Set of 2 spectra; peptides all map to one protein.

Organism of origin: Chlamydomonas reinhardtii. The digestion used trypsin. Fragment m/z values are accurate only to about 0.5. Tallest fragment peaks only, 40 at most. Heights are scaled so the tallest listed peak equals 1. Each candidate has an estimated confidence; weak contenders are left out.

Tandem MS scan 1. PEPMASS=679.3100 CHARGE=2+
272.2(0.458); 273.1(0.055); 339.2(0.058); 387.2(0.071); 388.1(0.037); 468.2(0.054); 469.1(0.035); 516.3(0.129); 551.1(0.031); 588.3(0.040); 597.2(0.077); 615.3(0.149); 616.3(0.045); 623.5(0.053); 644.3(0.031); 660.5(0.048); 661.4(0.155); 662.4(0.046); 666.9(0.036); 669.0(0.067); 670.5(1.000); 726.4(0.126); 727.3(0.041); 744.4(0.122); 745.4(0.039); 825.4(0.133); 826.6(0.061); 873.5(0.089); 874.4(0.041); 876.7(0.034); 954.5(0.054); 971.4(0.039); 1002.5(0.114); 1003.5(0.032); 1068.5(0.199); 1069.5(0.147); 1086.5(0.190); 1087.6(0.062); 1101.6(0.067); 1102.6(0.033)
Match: QQVEEEVEDPR (near certain)
Labelled peaks:
prec-18^2: 670.5
y2: 272.2
b9-18: 1068.5
b9: 1086.5
y5 or y10^2: 615.3
b7-17: 825.4
y4: 516.3
b6-17 or y6-18: 726.4
y6: 744.4
y8: 1002.5
y7: 873.5
y3: 387.2
y9: 1101.6
b9+i: 1087.6
b7-17+i: 826.6
b3-17: 339.2
b8-17: 954.5
b4-17: 468.2
y7+i: 874.4
y6+i: 745.4
b8: 971.4
y9+i: 1102.6
y8+i: 1003.5

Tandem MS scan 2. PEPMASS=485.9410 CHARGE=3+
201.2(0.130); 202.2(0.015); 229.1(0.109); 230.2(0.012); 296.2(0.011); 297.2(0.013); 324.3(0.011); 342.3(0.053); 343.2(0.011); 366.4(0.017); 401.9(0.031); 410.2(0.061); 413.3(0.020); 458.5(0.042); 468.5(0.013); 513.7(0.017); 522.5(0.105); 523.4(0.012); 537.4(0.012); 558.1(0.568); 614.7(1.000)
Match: DLLAQLAADIKER (near certain)
Labelled peaks:
y11^2: 614.7
y10^2: 558.1
a2: 201.2
b2: 229.1
y9^2: 522.5
y11^3: 410.2
b3: 342.3
y8^2: 458.5
y7^2: 401.9
b4: 413.3

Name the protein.
Plastid lipid-associated protein/fibrillin conserved domain-containing protein (CHLRE_07g325736v5, A0A2K3DJF7).

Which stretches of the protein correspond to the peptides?
QQVEEEVEDPR (359-369), DLLAQLAADIKER (430-442).

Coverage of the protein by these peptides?
The peptides include 24 of the 530 residues of the protein (5%).